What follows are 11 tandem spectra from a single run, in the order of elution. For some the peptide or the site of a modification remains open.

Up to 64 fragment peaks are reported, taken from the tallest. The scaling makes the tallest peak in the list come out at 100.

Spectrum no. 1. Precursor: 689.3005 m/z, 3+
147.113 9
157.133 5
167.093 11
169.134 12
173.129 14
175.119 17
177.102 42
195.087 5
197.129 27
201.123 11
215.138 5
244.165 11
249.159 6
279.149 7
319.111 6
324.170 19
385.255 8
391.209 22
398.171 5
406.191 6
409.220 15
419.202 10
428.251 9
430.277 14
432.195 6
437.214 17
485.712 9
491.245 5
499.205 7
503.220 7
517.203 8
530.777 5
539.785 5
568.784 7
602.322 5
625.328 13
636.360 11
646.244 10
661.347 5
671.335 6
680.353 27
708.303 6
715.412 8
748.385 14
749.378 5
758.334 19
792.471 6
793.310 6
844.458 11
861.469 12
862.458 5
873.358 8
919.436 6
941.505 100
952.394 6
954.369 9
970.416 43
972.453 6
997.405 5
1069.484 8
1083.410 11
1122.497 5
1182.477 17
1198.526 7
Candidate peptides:
1. (cam)-FFESYHEVPDGTQC(cam)HR	unlikely, 25%
2. FFESYH(cam)EVPDGTQC(cam)HR	unlikely, 10%
Measured neutral mass: 2064.880 Da
Matched peaks, taking the likeliest candidate: 175.119 (y1), 758.334 (y6), 873.358 (y7), 970.416 (y8), 485.712 (y8²⁺), 1069.484 (y9), 1198.526 (y10), 997.405 (b7), 499.205 (b7²⁺), 177.102 (a1), 324.170 (a2), 517.203 (int(ESYH))

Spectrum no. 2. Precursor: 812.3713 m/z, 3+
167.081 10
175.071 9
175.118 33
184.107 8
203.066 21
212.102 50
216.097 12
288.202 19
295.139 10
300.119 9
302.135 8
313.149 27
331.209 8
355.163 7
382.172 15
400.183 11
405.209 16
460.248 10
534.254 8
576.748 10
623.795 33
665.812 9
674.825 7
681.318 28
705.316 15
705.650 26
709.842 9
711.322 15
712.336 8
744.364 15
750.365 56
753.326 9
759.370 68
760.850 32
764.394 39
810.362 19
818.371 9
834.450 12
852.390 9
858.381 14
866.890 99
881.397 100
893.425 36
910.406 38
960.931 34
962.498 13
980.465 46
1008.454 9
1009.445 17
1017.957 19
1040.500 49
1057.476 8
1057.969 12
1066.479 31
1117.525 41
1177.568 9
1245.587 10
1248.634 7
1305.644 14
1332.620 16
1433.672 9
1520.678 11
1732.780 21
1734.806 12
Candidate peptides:
1. SDVPNTSPN(deam)STSQHVAEFETER isolated at M+2	probable, 90%
Modified residues: deamidation on N9 | Measured neutral mass: 2434.092 Da (M+2 peak)
Matched peaks: 175.118 (y1), 405.209 (y3), 534.254 (y4), 681.318 (y5), 810.362 (y6), 881.397 (y7), 980.465 (y8), 1117.525 (y9), 1245.587 (y10), 1332.620 (y11), 1433.672 (y12), 760.850 (y13²⁺), 818.371 (y14²⁺), 1732.780 (y15), 866.890 (y15²⁺), 910.406 (y16²⁺), 960.931 (y17²⁺), 1017.957 (y18²⁺), 1066.479 (y19²⁺), 711.322 (y19³⁺), 203.066 (b2), 302.135 (b3), 858.381 (y15-NH3²⁺), 1009.445 (y18-NH3²⁺), 1057.476 (y19-H2O²⁺), 1057.969 (y19-NH3²⁺), 175.071 (a2), 184.107 (int(PN-CO)), 212.102 (int(PN)), 216.097 (int(NT)), 295.139 (int(PNT-H2O)), 300.119 (int(SPN(deam))), 313.149 (int(PNT)), 400.183 (int(PNTS))

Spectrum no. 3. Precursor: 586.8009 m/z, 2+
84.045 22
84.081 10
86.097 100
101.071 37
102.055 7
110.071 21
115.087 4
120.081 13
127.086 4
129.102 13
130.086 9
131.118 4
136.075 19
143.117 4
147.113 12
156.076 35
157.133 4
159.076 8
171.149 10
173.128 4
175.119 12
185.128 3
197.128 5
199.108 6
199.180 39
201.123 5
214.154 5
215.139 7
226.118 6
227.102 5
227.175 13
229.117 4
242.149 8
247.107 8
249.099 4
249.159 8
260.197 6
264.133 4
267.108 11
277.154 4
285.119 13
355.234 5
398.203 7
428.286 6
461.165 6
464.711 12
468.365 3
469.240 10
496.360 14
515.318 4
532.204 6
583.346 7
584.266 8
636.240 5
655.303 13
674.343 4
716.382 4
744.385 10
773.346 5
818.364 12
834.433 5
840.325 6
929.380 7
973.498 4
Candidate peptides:
1. LLQYADALEH	confident, 99%
Modified residues: none | Measured neutral mass: 1171.587 Da
Matched peaks: 156.076 (y1), 285.119 (y2), 398.203 (y3), 469.240 (y4), 584.266 (y5), 655.303 (y6), 818.364 (y7), 227.175 (b2), 355.234 (b3), 267.108 (y2-H2O), 464.711 (y8-H2O²⁺), 199.180 (a2), 157.133 (int(AL-CO)), 185.128 (int(AL)), 214.154 (int(LQ-CO)), 242.149 (int(LQ)), 84.045 (imm E-H2O), 86.097 (imm L/I), 101.071 (imm Q), 102.055 (imm E), 110.071 (imm H), 136.075 (imm Y)

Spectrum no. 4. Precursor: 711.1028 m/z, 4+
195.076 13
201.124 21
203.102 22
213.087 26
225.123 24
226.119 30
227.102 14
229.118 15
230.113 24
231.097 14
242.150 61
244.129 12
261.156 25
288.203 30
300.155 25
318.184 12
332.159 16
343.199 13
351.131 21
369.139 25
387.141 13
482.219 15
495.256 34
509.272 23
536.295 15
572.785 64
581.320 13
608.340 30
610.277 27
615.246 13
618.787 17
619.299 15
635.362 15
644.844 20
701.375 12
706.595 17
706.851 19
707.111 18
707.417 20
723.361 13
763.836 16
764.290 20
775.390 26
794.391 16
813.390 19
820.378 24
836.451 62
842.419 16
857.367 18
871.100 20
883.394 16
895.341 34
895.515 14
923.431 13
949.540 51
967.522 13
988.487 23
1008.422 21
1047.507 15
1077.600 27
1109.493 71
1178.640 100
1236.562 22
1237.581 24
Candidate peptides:
1. ETSSLYK(cam)LQFHNVKPEC(cam)LDAYNK	possible, 60%
2. ETSSLYKLQFH(cam)NVKPEC(cam)LDAYNK	unlikely, 5%
Measured neutral mass: 2840.382 Da
Matched peaks, taking the likeliest candidate: 261.156 (y2), 495.256 (y4), 610.277 (y5), 723.361 (y6), 883.394 (y7), 1109.493 (y9), 1237.581 (y10), 619.299 (y10²⁺), 794.391 (y13²⁺), 988.487 (y16²⁺), 775.390 (y18³⁺), 871.100 (y21³⁺), 231.097 (b2), 244.129 (y2-NH3), 923.431 (y15-NH3²⁺), 213.087 (b2-H2O), 203.102 (a2), 706.595 (parent-H2O⁴⁺), 706.851 (parent-NH3⁴⁺), 300.155 (int(LDA)), 615.246 (int(PEC(cam)LD))

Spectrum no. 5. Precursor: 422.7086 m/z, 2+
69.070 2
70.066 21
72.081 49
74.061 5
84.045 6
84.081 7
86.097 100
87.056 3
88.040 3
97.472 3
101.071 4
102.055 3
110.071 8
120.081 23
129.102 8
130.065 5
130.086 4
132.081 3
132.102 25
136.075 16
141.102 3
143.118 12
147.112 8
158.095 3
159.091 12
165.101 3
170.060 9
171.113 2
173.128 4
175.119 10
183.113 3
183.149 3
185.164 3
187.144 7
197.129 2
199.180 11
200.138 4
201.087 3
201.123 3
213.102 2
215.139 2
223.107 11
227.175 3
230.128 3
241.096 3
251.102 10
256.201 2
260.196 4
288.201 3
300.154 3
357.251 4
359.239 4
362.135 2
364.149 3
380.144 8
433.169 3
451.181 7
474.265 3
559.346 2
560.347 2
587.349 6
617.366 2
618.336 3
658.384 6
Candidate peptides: no confident match
Measured neutral mass: 843.403 Da

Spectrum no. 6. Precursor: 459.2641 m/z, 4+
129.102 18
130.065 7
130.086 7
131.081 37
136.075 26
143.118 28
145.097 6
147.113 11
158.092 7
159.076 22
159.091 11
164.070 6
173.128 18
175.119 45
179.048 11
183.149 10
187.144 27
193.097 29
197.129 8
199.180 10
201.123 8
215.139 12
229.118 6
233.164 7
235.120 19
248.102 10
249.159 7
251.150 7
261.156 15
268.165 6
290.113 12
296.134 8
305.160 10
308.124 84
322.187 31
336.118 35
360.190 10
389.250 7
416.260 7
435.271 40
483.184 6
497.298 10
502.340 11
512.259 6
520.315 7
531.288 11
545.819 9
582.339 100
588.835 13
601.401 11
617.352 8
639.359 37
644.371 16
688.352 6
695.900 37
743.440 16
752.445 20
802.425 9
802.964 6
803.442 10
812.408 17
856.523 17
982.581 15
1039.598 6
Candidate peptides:
1. SAATLITHPFH(cam)VITLR	possible, 45%
2. SAATLITH(cam)PFHVITLR	unlikely, 30%
Measured neutral mass: 1833.027 Da
Matched peaks, taking the likeliest candidate: 175.119 (y1), 389.250 (y3), 601.401 (y5), 1039.598 (y8), 588.835 (y9²⁺), 639.359 (y10²⁺), 695.900 (y11²⁺), 752.445 (y12²⁺), 802.964 (y13²⁺), 159.076 (b2), 158.092 (y1-NH3), 743.440 (y12-H2O²⁺), 131.081 (a2)

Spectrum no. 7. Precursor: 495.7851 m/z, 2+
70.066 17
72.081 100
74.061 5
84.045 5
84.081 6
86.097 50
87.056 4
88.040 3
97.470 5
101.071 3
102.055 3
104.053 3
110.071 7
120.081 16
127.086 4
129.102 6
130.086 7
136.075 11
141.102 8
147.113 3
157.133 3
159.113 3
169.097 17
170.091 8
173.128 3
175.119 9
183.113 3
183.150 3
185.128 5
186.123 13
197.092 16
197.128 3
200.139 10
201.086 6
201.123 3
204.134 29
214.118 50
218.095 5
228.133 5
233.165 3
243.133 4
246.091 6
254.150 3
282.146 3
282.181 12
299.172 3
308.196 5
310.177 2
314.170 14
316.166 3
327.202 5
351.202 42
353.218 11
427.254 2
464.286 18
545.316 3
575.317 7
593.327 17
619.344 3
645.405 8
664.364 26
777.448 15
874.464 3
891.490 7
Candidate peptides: none found
Measured neutral mass: 989.556 Da

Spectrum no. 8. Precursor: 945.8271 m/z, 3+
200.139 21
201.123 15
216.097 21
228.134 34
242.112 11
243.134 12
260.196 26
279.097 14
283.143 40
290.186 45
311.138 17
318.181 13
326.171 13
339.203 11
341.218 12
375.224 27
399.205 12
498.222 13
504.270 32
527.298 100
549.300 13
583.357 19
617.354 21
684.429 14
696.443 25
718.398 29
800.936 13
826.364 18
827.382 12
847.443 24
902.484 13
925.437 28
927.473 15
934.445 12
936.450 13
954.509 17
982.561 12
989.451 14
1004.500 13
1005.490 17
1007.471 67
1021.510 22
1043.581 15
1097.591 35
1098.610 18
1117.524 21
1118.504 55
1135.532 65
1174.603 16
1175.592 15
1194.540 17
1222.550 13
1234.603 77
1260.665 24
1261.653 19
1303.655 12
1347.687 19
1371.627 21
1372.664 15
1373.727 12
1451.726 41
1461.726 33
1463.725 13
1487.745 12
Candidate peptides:
1. GLK(cm)AGVLSQADYLNLVQC(cam)ETLEDLK	unlikely, 35%
Measured neutral mass: 2834.459 Da
Matched peaks: 260.196 (y2), 375.224 (y3), 504.270 (y4), 617.354 (y5), 718.398 (y6), 847.443 (y7), 1007.471 (y8), 1135.532 (y9), 1234.603 (y10), 1347.687 (y11), 1461.726 (y12), 1261.653 (b12), 989.451 (y8-H2O), 1117.524 (y9-H2O), 1118.504 (y9-NH3), 339.203 (b3-H2O), 228.134 (int(AGV)), 341.218 (int(LNL))

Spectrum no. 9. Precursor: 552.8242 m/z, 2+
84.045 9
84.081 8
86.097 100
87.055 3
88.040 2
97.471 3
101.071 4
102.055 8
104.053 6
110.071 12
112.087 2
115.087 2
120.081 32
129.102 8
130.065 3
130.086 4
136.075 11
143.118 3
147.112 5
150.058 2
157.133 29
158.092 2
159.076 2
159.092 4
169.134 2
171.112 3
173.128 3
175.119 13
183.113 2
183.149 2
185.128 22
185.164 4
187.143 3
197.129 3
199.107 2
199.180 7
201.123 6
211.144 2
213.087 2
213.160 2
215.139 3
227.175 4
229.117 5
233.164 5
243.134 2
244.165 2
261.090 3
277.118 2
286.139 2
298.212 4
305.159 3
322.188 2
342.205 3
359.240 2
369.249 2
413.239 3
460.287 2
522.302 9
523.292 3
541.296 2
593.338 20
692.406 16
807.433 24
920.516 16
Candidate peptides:
1. ALLDVASLFR	confident, 99%
Modified residues: none | Measured neutral mass: 1103.634 Da
Matched peaks: 175.119 (y1), 322.188 (y2), 522.302 (y4), 593.338 (y5), 692.406 (y6), 807.433 (y7), 920.516 (y8), 185.128 (b2), 298.212 (b3), 413.239 (b4), 158.092 (y1-NH3), 305.159 (y2-NH3), 157.133 (a2), 143.118 (int(VA-CO)), 159.076 (int(AS)), 171.112 (int(VA)), 173.128 (int(SL-CO)), 183.113 (int(SL-H2O)), 199.180 (int(LL-CO)), 201.123 (int(SL)), 227.175 (int(LL)), 229.117 (int(LD)), 286.139 (int(DVA)), 86.097 (imm L/I), 88.040 (imm D), 112.087 (imm R-NH3), 120.081 (imm F)

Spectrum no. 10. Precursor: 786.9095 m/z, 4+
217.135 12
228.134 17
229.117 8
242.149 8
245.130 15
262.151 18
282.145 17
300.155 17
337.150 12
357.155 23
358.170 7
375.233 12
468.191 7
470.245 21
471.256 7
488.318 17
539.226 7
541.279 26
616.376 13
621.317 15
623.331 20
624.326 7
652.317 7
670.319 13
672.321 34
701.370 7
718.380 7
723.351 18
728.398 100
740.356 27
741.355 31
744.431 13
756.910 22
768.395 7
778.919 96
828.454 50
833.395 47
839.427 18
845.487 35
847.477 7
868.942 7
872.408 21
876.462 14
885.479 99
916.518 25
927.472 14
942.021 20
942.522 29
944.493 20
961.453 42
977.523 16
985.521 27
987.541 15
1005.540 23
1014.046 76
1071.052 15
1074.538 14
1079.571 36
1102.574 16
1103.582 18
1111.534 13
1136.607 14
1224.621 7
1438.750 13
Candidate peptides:
1. EAPGMALAMLMGSLNVTPLGMLSRPVC(cam)GIR isolated at M+2	probable, 90%
Modified residues: carbamidomethylation on C27 | Measured neutral mass: 3143.609 Da (M+2 peak)
Matched peaks: 701.370 (y6), 944.493 (y8), 623.331 (y11²⁺), 728.398 (y13²⁺), 778.919 (y14²⁺), 828.454 (y15²⁺), 885.479 (y16²⁺), 942.021 (y17²⁺), 985.521 (y18²⁺), 1014.046 (y19²⁺), 1079.571 (y20²⁺), 670.319 (b7), 741.355 (b8), 872.408 (b9), 927.472 (y8-NH3), 1438.750 (y13-NH3), 876.462 (y16-H2O²⁺), 1005.540 (y19-NH3²⁺), 1071.052 (y20-NH3²⁺), 337.150 (b4-H2O), 468.191 (b5-H2O), 539.226 (b6-H2O), 652.317 (b7-H2O), 723.351 (b8-H2O), 217.135 (int(ML-CO)), 228.134 (int(LN)), 245.130 (int(ML)), 357.155 (int(PVC(cam))), 470.245 (int(PGMAL)), 541.279 (int(PGMALA)), 942.522 (y17²⁺ iso1)

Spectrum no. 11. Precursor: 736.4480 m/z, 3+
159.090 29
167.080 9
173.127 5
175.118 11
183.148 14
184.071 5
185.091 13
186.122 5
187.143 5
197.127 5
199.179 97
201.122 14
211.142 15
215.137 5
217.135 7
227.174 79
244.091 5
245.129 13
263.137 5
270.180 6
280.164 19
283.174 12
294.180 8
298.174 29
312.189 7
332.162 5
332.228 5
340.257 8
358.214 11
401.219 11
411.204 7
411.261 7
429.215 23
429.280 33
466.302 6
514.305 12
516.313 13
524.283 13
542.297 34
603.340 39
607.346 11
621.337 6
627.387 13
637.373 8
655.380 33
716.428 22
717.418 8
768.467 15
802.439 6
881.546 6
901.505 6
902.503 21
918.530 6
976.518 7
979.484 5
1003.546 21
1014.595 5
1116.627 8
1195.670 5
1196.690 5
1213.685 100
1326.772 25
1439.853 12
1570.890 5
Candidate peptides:
1. IILPSLMLLPLTWLSSPK(cam)K	possible, 55%
2. IILPSLMLLPLTWLSSPKK(cam)	unlikely, 20%
Measured neutral mass: 2206.322 Da
Matched peaks, taking the likeliest candidate: 332.228 (y2), 429.280 (y3), 516.313 (y4), 603.340 (y5), 716.428 (y6), 902.503 (y7), 1003.546 (y8), 1116.627 (y9), 1213.685 (y10), 607.346 (y10²⁺), 1326.772 (y11), 1439.853 (y12), 1570.890 (y13), 227.174 (b2), 340.257 (b3), 768.467 (b7), 881.546 (b8), 1195.670 (y10-H2O), 655.380 (y11-NH3²⁺), 199.179 (a2), 167.080 (int(PS-H2O)), 173.127 (int(SL-CO)), 183.148 (int(LP-CO)), 185.091 (int(PS)), 187.143 (int(LT-CO)), 197.127 (int(LT-H2O)), 201.122 (int(SL)), 211.142 (int(LP)), 215.137 (int(LT)), 217.135 (int(LM-CO)), 245.129 (int(LM)), 280.164 (int(LPS-H2O)), 283.174 (int(PK(cam))), 294.180 (int(PLT-H2O)), 298.174 (int(LPS)), 312.189 (int(PLT)), 332.162 (int(SLM)), 358.214 (int(LML)), 429.215 (int(PSLM)), 542.297 (int(PSLML)), 159.090 (imm W)

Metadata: Taxonomy: Mus musculus. Sample details: genotype: wild type. Protease: trypsin. The instrument in this experiment was Q Exactive Plus; ions were fragmented by HCD.